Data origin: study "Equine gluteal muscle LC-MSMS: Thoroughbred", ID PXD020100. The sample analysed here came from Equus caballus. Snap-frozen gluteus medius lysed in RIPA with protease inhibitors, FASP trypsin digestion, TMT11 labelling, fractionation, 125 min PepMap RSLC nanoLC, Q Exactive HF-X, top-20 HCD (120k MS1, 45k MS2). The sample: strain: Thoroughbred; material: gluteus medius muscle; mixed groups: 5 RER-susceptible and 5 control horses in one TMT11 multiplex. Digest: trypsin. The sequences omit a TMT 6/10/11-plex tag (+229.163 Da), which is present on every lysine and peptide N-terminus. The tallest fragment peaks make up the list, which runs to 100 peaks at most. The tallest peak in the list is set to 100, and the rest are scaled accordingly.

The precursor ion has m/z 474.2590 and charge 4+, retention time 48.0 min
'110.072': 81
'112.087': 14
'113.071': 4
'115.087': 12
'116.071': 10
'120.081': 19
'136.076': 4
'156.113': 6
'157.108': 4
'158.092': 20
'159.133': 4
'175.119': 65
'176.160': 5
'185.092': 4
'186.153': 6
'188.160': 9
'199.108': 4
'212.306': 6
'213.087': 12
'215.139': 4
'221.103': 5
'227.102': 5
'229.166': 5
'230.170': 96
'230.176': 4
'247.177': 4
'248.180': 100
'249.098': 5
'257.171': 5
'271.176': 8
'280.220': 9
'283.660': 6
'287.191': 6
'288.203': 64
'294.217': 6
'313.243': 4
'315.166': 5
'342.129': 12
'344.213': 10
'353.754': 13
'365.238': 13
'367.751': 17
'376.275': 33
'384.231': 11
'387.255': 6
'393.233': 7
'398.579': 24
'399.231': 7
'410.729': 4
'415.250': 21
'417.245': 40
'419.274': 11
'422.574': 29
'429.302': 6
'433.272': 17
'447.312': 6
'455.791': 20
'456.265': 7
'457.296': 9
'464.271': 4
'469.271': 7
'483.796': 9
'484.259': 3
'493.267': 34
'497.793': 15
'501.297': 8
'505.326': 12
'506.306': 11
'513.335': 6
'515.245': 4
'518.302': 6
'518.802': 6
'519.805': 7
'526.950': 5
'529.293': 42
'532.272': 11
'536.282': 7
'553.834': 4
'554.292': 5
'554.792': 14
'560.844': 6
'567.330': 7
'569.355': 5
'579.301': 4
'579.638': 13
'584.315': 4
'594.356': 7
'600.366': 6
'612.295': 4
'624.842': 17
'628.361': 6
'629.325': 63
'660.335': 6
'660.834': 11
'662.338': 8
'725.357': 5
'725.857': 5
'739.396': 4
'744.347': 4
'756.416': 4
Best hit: KFMERDPDELR (0.99)
Modified residues: only the fixed ones | Order taken from the database: none
Peaks accounted for: [(175.119, "y1"), (288.203, "y2"), (417.245, "y3"), (532.272, "y4"), (629.325, "y5"), (315.166, "y5++"), (744.347, "y6"), (294.217, "b1++"), (367.751, "b2++"), (433.272, "b3++"), (497.793, "b4++"), (384.231, "b5+++"), (422.574, "b6+++"), (739.396, "b8++"), (493.267, "b8+++"), (536.282, "b9+++"), (157.108, "y1-H2O"), (158.092, "y1-NH3"), (271.176, "y2-NH3"), (399.231, "y3-H2O"), (612.295, "y5-NH3"), (567.330, "b5-NH3++"), (624.842, "b6-NH3++"), (342.129, "PDE internal"), (112.087, "imm R-NH3"), (120.081, "imm F"), (230.170, "tag ion")]